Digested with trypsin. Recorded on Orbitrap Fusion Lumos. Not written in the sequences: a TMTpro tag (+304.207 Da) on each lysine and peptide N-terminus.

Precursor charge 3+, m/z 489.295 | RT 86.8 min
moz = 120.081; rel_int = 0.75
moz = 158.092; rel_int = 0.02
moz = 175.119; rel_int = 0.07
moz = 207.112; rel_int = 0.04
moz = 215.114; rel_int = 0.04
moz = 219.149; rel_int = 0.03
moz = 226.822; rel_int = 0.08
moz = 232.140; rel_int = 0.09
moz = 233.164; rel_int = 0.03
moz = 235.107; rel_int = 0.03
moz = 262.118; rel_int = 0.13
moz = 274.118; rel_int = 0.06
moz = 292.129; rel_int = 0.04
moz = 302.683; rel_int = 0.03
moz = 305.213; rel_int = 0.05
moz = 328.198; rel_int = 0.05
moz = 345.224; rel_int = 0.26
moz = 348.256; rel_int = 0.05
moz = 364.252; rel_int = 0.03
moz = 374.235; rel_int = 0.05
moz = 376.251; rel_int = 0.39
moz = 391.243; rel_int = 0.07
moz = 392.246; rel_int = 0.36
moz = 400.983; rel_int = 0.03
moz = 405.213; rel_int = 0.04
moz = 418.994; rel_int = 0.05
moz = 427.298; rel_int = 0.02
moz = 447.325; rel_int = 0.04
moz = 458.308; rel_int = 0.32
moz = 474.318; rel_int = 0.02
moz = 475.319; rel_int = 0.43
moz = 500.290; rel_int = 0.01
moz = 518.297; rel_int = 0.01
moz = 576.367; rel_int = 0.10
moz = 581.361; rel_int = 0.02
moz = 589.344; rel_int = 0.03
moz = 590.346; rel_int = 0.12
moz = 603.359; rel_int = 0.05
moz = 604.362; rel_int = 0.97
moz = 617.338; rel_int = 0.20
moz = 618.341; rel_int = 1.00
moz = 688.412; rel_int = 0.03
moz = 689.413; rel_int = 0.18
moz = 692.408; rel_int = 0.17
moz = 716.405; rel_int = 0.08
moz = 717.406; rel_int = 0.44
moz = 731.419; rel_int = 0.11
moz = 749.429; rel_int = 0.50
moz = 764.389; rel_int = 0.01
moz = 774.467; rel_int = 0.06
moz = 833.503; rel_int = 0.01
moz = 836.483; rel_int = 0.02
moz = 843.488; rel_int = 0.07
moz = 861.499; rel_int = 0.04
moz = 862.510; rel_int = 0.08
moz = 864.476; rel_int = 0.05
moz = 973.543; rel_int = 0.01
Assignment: AVEIGSFLLGR
Match confidence: 99%
Explained intensity: 61%
Fragment ions: {"120.081": "F immonium", "158.092": "y1-NH3", "175.119": "y1", "207.112": "int SF-CO", "215.114": "y2-NH3", "232.140": "y2", "235.107": "int SF", "274.118": "int GSF-H2O", "292.129": "int GSF", "305.213": "tag ion", "328.198": "y3-NH3", "345.224": "y3", "348.256": "a1", "376.251": "b1", "405.213": "int IGSF", "447.325": "a2", "458.308": "y4", "475.319": "b2", "576.367": "a3", "604.362": "b3", "692.408": "y6", "731.419": "y7-H2O", "749.429": "y7", "774.467": "b5", "833.503": "a6", "843.488": "b6-H2O", "861.499": "b6", "862.510": "y8", "973.543": "y9-H2O"}